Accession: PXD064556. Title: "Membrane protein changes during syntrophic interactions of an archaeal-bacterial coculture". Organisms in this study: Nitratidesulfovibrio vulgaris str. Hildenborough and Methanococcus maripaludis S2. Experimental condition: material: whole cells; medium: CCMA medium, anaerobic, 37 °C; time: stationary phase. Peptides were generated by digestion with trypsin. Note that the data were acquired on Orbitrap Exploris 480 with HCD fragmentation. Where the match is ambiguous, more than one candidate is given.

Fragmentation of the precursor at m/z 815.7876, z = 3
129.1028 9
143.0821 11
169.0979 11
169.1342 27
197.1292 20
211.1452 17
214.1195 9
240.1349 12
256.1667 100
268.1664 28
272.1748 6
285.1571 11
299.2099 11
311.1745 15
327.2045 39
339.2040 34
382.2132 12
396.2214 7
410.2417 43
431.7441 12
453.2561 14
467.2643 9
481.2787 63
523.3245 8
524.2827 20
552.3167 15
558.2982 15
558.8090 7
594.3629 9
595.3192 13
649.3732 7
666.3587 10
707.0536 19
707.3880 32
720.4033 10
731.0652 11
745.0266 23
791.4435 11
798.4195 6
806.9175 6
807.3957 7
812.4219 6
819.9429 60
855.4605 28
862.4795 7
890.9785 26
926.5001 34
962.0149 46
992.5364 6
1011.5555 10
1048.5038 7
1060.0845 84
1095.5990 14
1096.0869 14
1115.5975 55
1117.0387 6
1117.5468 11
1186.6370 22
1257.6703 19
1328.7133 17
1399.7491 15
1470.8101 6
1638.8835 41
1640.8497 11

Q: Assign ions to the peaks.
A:
1115.5975  y(9)+
558.2982  y(9)++
1186.6370  y(10)+
1257.6703  y(11)+
1328.7133  y(12)+
1399.7491  y(13)+
1638.8835  y(16)+
819.9429  y(16)++
855.4605  y(17)++
890.9785  y(18)++
926.5001  y(19)++
962.0149  y(20)++
1011.5555  y(21)++
1060.0845  y(22)++
1095.5990  y(23)++
143.0821  b(2)+
256.1667  b(3)+
327.2045  b(4)+
523.3245  b(6)+
594.3629  b(7)+
129.1028  y(1)-H2O+
299.2099  a(4)+
169.0979  int(AP)
169.1342  int(PV-CO)
197.1292  int(PV)
214.1195  int(AAA)
240.1349  int(AAP)
268.1664  int(APV)
285.1571  int(AAAA)
311.1745  int(AAAP)
339.2040  int(APVA)
382.2132  int(PAAAA)
410.2417  int(PVAAA)
481.2787  int(PVAAAA)

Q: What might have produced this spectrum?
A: AAIAPVAAAAPAAAAAAPVEEKKEEK, almost certain